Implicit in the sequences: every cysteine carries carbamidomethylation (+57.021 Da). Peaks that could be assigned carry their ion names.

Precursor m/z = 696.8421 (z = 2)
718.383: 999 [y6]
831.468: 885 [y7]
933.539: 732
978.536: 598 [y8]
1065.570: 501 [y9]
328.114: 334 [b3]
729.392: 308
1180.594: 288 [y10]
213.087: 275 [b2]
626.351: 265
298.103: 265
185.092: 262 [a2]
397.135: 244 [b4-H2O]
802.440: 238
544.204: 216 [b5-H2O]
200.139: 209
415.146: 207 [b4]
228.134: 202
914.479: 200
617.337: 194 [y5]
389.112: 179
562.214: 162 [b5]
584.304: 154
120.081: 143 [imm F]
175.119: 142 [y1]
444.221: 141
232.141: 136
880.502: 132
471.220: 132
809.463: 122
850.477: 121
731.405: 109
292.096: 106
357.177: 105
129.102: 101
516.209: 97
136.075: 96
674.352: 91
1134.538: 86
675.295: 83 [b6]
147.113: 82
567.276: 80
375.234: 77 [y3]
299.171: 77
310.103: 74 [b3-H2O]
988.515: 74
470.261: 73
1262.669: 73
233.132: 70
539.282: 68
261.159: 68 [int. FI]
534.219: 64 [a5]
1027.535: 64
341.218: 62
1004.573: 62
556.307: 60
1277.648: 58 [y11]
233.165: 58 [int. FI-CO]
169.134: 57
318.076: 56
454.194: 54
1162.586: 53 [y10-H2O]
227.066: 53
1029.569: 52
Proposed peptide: DPDSFITNQSLR (prob. 0.50); alternatively DPDSFITNQSIR (prob. 0.50)
Measured neutral mass: 1391.670 Da

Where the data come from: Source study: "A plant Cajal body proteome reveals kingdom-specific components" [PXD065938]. Taxonomy: Nicotiana benthamiana. Sample details: material: leaf nuclear fractions and isolated Cajal bodies; extract: fluorescence-activated sorted nuclei and particles, crosslink reversed; method: label-free, Orbitrap Exploris 480, top20 HCD; pooled peak list. Digestion was done with trypsin. The software merged each recognised isotope cluster into one peak at charge 1.